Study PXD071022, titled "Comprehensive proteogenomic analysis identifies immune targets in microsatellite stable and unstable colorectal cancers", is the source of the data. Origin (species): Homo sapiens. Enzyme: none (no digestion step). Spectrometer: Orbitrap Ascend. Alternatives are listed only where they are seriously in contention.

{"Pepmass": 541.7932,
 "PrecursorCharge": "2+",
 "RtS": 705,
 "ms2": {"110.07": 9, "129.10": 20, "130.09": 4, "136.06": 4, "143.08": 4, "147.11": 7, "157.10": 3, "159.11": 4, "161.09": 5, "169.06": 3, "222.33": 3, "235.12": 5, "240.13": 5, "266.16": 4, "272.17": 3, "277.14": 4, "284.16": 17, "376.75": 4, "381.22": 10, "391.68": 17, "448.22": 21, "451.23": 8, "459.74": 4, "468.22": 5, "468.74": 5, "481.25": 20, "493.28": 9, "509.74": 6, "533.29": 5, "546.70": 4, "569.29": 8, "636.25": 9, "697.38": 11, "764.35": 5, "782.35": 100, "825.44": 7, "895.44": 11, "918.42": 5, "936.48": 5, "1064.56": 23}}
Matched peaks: 129.10: y1-H2O | 697.38: y6 | 381.22: y3 | 110.07: immonium H | 569.29: y5 | 147.11: y1 | 825.44: y7 | 240.13: b3-H2O | 468.74: b9++ | 936.48: b9 | 130.09: y1-NH3 | 459.74: b9-H2O++ | 266.16: y2-H2O
Candidate sequences: {"GTVQKGMPHK": 0.99}
Mods: none | Elemental formula: C46H79N15O13S | Precursor mass error: +1.5 ppm | Share of listed intensity explained: 24% | Bond coverage: 5 of 9 | Protein match: Large ribosomal subunit protein eL21 (RPL21, P46778) | Position in protein: 46-55 | Measured neutral mass: 1081.572 Da